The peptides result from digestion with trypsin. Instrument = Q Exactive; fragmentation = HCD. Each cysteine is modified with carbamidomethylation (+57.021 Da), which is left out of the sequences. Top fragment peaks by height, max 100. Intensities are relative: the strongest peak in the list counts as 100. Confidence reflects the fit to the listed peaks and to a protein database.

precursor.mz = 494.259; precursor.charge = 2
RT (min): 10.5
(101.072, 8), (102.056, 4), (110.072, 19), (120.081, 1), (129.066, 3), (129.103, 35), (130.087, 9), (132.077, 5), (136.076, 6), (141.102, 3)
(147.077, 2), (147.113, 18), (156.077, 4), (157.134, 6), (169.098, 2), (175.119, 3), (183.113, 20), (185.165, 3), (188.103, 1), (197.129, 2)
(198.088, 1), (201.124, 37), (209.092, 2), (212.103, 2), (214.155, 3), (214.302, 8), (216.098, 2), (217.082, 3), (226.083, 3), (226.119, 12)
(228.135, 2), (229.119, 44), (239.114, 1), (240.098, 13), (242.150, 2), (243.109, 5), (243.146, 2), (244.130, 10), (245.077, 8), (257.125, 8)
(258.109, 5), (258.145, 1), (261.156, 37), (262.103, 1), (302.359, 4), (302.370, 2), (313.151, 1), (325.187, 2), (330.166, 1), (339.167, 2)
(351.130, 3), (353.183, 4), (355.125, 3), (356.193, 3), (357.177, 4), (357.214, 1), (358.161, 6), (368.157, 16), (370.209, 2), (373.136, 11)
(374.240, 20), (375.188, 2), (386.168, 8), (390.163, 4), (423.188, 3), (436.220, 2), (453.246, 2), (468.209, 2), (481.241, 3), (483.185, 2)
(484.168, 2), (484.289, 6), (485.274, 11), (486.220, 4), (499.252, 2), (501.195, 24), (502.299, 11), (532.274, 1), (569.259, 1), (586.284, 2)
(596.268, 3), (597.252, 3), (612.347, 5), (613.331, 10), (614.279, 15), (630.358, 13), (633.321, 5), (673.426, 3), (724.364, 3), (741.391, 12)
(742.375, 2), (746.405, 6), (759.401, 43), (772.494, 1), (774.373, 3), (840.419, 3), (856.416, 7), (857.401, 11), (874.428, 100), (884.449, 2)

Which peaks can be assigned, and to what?
y1 +K at 147.113, y2 +N at 261.156, y3 +I at 374.240, y4 +Q at 502.299, y5 +Q at 630.358, y6 +E at 759.401, y7 +D at 874.428, b2 +ID at 229.119, b3 +E at 358.161, b4 +Q at 486.220, b5 +Q at 614.279, y1-H2O at 129.103, y1-NH3 at 130.087, y2-H2O at 243.146, y2-NH3 at 244.130, y3-NH3 at 357.214, y4-H2O at 484.289, y4-NH3 at 485.274, y5-NH3 at 613.331, y6-H2O at 741.391, y6-NH3 at 742.375, y7-H2O at 856.416, y7-NH3 at 857.401, b4-H2O at 468.209, b5-H2O at 596.268, b5-NH3 at 597.252, a2 at 201.124, a3 at 330.166, a5 at 586.284, int(QI-CO) at 214.155, int(DE-CO) at 217.082, int(IN) at 228.135, int(EQ-H2O) at 240.098, int(QI) at 242.150, int(DE) at 245.077, int(QQ) at 257.125, int(EQ) at 258.109, int(DEQ-H2O) at 355.125, int(QIN) at 356.193, int(EQQ-H2O) at 368.157, int(QQI) at 370.209, int(DEQ) at 373.136, int(EQQ) at 386.168, int(EQQI) at 499.252, int(DEQQ) at 501.195, imm Q at 101.072, imm E at 102.056

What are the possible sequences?
IDEQQINK (prob. 0.99)

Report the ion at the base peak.
That's y7 at m/z 874.428, in other words the last 7 residues (DEQQINK), charge 1+.

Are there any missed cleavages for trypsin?
It has none.

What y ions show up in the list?
y1, y2, y3, y4, y5, y6 and y7.